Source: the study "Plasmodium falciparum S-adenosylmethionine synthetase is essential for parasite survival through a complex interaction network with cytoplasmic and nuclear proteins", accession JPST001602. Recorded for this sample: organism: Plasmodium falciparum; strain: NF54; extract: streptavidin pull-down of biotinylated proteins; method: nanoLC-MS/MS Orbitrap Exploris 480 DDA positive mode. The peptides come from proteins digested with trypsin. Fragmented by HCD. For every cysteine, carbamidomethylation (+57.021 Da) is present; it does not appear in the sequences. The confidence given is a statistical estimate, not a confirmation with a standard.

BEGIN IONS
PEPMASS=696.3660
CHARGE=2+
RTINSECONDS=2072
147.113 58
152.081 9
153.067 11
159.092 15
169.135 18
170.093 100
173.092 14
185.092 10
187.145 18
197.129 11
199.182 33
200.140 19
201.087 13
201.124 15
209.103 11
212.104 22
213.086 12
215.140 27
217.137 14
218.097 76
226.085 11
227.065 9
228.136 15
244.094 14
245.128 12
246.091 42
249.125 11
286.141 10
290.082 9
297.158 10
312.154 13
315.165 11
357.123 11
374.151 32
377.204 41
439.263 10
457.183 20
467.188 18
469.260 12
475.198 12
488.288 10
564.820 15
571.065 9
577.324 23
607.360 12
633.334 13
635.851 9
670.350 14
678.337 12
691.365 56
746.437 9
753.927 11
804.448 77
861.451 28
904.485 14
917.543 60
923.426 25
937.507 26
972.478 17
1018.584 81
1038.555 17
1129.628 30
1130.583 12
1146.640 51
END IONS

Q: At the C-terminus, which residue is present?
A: Lysine [K].

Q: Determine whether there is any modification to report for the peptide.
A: No, there is none to report.

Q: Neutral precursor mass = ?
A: 1390.717 Da = 2 × (m/z − 1.00728).

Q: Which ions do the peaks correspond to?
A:
* 1018.584 = y9
* 804.448 = y7
* 218.097 = a2
* 917.543 = y8
* 147.113 = y1
* 691.365 = y6
* 1146.640 = y10
* 246.091 = b2
* 377.204 = y3
* 374.151 = b3
* 215.140 = internal TL
* 577.324 = y5
* 457.183 = b4-H2O
* 200.140 = internal LN-CO
* 187.145 = internal TL-CO
* 564.820 = y10-H2O^2
* 201.124 = internal SI
* 228.136 = internal LN
* 475.198 = b4
* 357.123 = b3-NH3
* 197.129 = internal TL-H2O
* 315.165 = internal LNS
* 297.158 = internal LNS-H2O

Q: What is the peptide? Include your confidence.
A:
  NMQTLLNSITEK | very strong

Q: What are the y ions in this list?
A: y1, y3, y5, y6, y7, y8, y9 and y10.

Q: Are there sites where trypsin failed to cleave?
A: Zero.

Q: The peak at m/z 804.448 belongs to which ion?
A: m/z 804.448: y7, the last 7 residues (LNSITEK), charge 1+.